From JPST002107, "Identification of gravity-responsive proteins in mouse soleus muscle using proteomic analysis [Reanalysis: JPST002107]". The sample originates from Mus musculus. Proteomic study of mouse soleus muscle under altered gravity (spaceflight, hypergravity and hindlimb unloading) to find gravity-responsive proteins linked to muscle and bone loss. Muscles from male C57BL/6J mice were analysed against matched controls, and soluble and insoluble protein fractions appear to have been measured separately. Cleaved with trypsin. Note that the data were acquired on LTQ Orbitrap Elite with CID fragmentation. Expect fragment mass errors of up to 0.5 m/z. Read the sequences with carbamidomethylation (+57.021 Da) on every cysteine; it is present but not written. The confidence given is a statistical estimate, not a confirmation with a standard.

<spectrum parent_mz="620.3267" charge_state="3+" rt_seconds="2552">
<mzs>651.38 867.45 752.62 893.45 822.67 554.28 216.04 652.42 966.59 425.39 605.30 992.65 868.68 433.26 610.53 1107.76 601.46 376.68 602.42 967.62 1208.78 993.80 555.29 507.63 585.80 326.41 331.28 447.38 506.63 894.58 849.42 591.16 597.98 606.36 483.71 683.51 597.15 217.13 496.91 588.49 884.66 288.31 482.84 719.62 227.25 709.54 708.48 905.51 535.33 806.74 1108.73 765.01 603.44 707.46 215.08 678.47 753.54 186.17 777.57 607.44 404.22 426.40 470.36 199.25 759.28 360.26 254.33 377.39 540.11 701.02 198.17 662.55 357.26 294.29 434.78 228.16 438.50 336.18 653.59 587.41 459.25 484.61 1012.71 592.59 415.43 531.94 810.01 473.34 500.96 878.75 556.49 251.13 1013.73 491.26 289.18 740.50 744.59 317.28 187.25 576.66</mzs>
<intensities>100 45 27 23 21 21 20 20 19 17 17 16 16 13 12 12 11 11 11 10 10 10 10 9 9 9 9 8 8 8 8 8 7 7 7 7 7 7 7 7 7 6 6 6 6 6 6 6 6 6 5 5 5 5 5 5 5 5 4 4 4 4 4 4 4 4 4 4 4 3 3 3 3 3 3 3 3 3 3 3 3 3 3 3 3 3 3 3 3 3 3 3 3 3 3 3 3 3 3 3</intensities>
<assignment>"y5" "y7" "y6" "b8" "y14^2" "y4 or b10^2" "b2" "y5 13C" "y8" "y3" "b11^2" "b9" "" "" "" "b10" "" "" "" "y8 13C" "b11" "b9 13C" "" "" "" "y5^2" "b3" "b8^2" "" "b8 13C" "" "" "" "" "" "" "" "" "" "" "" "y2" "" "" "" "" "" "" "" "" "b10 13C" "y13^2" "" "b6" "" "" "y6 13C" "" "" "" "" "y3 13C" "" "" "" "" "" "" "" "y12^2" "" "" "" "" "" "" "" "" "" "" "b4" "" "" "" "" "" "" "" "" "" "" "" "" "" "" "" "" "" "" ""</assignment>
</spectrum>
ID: SKDKFTSVVDTPEHLR
Reliability: secure
Mods: none
Chemical formula: C81H131N23O27
Mass error: -0.1 ppm
Explained intensity: 55%
Backbone bonds with an ion: 10 of 15
Taxon: Mus musculus
Residues the ladder does not order: S1-K2, F5-T6, S7-V8, P12-E13, L15-R16